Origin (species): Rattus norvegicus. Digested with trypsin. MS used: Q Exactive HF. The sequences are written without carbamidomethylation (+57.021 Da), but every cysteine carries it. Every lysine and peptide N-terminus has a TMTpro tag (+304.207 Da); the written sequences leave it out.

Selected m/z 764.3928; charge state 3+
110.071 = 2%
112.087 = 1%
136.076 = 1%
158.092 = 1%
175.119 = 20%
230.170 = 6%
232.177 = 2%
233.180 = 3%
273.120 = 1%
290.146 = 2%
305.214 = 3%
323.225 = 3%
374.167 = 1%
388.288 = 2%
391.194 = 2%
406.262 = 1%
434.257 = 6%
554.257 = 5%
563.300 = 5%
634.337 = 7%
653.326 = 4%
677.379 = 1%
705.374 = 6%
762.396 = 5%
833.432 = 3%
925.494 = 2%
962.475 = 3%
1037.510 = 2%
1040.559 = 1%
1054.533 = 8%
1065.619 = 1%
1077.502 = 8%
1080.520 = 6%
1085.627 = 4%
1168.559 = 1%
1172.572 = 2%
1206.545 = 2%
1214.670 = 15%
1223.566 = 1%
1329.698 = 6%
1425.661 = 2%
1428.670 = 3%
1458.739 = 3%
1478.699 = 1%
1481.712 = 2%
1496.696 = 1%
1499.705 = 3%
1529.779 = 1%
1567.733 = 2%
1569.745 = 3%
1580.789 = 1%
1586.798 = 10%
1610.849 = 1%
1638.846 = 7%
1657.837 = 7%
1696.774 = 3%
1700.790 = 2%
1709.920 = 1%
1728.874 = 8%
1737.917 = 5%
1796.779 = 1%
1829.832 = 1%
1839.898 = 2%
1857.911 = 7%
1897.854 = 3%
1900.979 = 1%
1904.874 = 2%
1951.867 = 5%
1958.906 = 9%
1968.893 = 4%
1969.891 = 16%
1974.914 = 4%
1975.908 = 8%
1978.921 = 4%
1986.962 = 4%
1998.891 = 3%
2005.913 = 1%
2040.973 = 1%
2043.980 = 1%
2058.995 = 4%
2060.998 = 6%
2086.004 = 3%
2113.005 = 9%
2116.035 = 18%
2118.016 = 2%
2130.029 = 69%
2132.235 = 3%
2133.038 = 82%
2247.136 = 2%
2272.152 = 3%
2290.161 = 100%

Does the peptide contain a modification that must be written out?
No, nothing to report.

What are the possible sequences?
EEAAGAEDEKVYTDR
Certainty: 0.99

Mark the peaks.
175.12 [y1] | 1214.67 [y7] | 1586.80 [y11] | 1728.87 [y13] | 1077.50 [b8] | 1857.91 [y14] | 1657.84 [y12] | 634.34 [b3] | 1638.85 [b10] | 705.37 [b4] | 1329.70 [y8] | 434.26 [b1] | 563.30 [b2] | 1737.92 [b11] | 554.26 [y4] | 762.40 [b5] | 1085.63 [y6] | 653.33 [y5] | 305.21 [tag ion] | 833.43 [b6] | 962.48 [b7] | 1458.74 [y9] | 1206.55 [b9] | 391.19 [y3] | 1839.90 [y14-H2O] | 290.15 [y2] | 273.12 [y2-NH3] | 406.26 [a1] | 1529.78 [y10] | 677.38 [a4] | 158.09 [y1-NH3] | 1900.98 [b12] | 136.08 [imm(Y)] | 374.17 [y3-NH3] | 112.09 [imm(R-NH3)] | 1610.85 [a10] | 1709.92 [a11]

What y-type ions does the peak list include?
y1, y2, y3, y4, y5, y6, y7, y8, y9, y10, y11, y12, y13 and y14.

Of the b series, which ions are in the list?
b1, b2, b3, b4, b5, b6, b7, b8, b9, b10, b11 and b12.

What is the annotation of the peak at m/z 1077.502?
Identity of m/z 1077.502: b8 - the first 8 residues (EEAAGAED), charge 1+.